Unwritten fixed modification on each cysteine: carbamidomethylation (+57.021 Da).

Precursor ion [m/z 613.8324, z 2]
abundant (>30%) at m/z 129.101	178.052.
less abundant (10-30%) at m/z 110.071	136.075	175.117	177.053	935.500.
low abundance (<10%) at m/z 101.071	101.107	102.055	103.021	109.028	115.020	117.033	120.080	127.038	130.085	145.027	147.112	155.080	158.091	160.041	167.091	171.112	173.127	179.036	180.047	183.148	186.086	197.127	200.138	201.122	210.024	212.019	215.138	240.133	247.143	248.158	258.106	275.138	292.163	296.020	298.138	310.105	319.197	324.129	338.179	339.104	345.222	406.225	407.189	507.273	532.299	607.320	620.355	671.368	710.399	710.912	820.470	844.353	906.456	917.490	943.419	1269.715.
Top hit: YKDSILTSATK (high, 99%)
Modifications: none; Formula: C54H91N13O19; Calculated mass: 1225.6554 Da; Intensity explained: 46%; Backbone bonds with an ion: 9 of 10; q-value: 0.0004
Annotated peaks: y1-H2O (129.101) | immonium Y (136.075) | y9 (935.500) | y5 (507.273) | y1-NH3 (130.085) | y1 (147.112) | y6 (620.355) | y4 (406.225) | y8 (820.470) | y2 (248.158) | y9-H2O (917.490) | b2-NH3 (275.138) | b2 (292.163) | b3 (407.189) | immonium K (101.107) | y3 (319.197) | y10²⁺ (532.299)

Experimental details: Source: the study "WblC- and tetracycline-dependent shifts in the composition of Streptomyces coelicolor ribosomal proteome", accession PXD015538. Species of origin: Streptomyces coelicolor A3(2). Recorded for this sample: strain: A3(2); material: 70S ribosome fraction; genotype: wblC deletion mutant; treatment: tetracycline; dose: 0.25 µg/ml; time: 2 h. The protein sample was treated with trypsin for digestion. Fragmentation was carried out by HCD, with Q Exactive as the instrument.